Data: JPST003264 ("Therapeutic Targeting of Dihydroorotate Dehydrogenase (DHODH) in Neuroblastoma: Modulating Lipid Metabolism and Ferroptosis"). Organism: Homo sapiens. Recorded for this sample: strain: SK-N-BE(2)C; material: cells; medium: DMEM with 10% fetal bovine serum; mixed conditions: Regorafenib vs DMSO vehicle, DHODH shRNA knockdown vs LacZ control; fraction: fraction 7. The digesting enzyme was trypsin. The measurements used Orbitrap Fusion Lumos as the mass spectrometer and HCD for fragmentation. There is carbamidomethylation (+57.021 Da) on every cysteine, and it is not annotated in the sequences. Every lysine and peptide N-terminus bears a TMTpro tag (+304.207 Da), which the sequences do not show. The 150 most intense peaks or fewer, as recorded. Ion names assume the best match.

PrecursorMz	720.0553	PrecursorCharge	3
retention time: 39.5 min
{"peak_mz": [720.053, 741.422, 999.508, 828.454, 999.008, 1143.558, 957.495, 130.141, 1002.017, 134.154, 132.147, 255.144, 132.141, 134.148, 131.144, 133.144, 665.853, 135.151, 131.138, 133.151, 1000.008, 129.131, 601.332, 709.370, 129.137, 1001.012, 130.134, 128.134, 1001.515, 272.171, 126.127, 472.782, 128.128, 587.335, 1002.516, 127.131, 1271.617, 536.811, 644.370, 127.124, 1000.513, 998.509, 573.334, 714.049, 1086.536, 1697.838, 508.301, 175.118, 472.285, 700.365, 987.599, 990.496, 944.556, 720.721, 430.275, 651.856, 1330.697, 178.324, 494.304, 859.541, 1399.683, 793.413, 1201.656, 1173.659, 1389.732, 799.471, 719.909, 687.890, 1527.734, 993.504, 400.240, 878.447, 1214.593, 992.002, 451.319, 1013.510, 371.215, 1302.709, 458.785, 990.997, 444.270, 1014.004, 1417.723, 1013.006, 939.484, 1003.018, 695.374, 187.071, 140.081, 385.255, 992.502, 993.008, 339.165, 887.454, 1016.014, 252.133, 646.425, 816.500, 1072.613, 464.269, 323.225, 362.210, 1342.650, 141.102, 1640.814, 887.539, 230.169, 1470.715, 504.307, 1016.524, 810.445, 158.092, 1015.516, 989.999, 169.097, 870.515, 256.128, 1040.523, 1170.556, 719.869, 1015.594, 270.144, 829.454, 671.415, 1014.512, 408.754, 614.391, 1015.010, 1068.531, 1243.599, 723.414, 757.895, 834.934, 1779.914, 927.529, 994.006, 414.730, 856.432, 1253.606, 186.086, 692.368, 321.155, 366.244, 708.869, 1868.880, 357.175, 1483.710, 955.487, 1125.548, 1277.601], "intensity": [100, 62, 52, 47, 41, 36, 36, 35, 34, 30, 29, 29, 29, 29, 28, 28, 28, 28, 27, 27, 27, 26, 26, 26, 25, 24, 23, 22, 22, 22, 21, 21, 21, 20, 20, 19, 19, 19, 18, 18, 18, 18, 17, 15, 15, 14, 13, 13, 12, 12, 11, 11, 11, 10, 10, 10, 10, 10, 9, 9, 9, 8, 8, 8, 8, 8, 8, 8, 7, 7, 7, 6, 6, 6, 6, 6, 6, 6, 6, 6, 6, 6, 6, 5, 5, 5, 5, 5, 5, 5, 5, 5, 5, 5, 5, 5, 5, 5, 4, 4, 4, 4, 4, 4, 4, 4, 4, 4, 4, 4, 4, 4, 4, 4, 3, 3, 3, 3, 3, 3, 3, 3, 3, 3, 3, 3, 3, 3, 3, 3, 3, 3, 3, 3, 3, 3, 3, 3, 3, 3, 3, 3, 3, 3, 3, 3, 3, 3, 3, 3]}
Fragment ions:
175.118  y_1 +R
272.171  y_2 +P
385.255  y_3 +L
472.285  y_4 +S
573.334  y_5 +T
644.370  y_6 +A
741.422  y_7 +P
371.215  y_7^2
828.454  y_8 +S
414.730  y_8^2
957.495  y_9 +E
1086.536  y_10 +E
1143.558  y_11 +G
1214.593  y_12 +A
1271.617  y_13 +G
1342.650  y_14 +A
1399.683  y_15 +G
1470.715  y_16 +A
1527.734  y_17 +G
1640.814  y_18 +L
1697.838  y_19 +G
816.500  b_6
408.754  b_6^2
887.539  b_7 +A
444.270  b_7^2
944.556  b_8 +G
472.782  b_8^2
1015.594  b_9 +A
508.301  b_9^2
1072.613  b_10 +G
536.811  b_10^2
1201.656  b_11 +E
601.332  b_11^2
1330.697  b_12 +E
665.853  b_12^2
1417.723  b_13 +S
709.370  b_13^2
757.895  b_14^2 +P
793.413  b_15^2 +A
887.454  b_17^2 +TS
158.092  y_1-17
255.144  y_2-17
723.414  y_7-18
362.210  y_7-18^2
810.445  y_8-18
939.484  y_9-18
1068.531  y_10-18
1125.548  y_11-18
1253.606  y_13-18
614.391  b_3-17
671.415  b_4-17
799.471  b_6-17
400.240  b_6-17^2
870.515  b_7-17
927.529  b_8-17
464.269  b_8-17^2
700.365  b_13-18^2
834.934  b_16-18^2
878.447  b_17-18^2
859.541  a_7
987.599  a_9
1173.659  a_11
1302.709  a_12
1389.732  a_13
714.049  precursor-18^3
720.053  precursor^3
141.102  internal PA-28
169.097  internal PA
186.086  internal GAG
187.071  internal GE
252.133  internal PAT-18
256.128  internal SPA
270.144  internal PAT
357.175  internal SPAT
126.127  reporter ion
127.124  reporter ion
127.131  reporter ion
128.128  reporter ion
128.134  reporter ion
129.131  reporter ion
129.137  reporter ion
130.134  reporter ion
130.141  reporter ion
131.138  reporter ion
131.144  reporter ion
132.141  reporter ion
132.147  reporter ion
133.144  reporter ion
133.151  reporter ion
134.148  reporter ion
134.154  reporter ion
135.151  reporter ion
829.454  y_8 isotope
Putative peptide: RGLGAGAGAGEESPATSLPR (confidence 99%)
Formula: C84[13C]7H153N27[15N]2O31 | Theoretical neutral mass: 2157.1463 Da | Mass error: -1.0 ppm | Intensity explained: 72% | Bonds covered: 19 of 19 | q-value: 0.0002 | Protein match: Membrane-associated progesterone receptor component 2 (PGRMC2, O15173) | Protein's organism: Homo sapiens | Observed mass: 2157.144 Da | Residues whose order the peaks leave open: none